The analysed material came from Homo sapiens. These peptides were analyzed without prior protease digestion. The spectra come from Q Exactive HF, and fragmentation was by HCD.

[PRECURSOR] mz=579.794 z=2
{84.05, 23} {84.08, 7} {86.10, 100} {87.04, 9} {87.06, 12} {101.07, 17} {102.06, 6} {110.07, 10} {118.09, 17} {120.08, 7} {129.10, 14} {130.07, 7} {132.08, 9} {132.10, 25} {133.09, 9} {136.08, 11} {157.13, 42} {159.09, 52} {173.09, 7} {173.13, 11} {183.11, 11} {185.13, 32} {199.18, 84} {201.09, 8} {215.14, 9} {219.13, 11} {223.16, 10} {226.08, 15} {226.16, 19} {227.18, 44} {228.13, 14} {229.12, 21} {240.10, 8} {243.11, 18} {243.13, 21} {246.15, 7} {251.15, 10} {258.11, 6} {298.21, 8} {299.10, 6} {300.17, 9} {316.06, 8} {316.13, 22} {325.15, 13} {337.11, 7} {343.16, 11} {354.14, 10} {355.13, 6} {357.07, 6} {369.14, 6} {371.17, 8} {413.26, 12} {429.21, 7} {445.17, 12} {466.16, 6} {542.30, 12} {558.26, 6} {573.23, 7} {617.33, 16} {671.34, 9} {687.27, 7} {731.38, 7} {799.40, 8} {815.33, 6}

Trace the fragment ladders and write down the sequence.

For precursor m/z 579.794 and charge 2+: neutral mass 1157.573 Da.

From a start of one proton (1.007), the b ions read from the N-terminal end:
b2 227.18: +226.17 = a mass that would fit L/I + L/I
b3 413.26: +186.08 = W
b4 542.30: +129.04 = E
b5 671.34: +129.04 = E
b6 799.40: +128.06 = Q
From the last b ion up to MH+ less water: 341.17 = a gap (residues unknown)

So far the sequence reads {226.17}WEEQ{341.17}, with masses in place of the unread parts.

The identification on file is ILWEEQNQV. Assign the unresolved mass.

The gap of 226.17 is IL, calculated 226.168.
The gap of 341.17 is NQV, calculated 341.170.
Whole peptide: calculated 1157.572 Da, measured 1157.573.

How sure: 0.99
Assignments: 86.10 -> L/I immonium; 199.18 -> a2; 159.09 -> W immonium; 227.18 -> b2; 84.05 -> E-H2O immonium; 229.12 -> y2-NH3; 101.07 -> Q immonium; 118.09 -> y1; 228.13 -> y2-H2O; 413.26 -> b3; 542.30 -> b4; 445.17 -> int(WEE); 87.06 -> N immonium; 343.16 -> y3-NH3; 671.34 -> b5; 799.40 -> b6; 371.17 -> int(QNQ); 573.23 -> int(WEEQ); 429.21 -> int(LWE); 246.15 -> y2; 102.06 -> E immonium; 558.26 -> int(LWEE)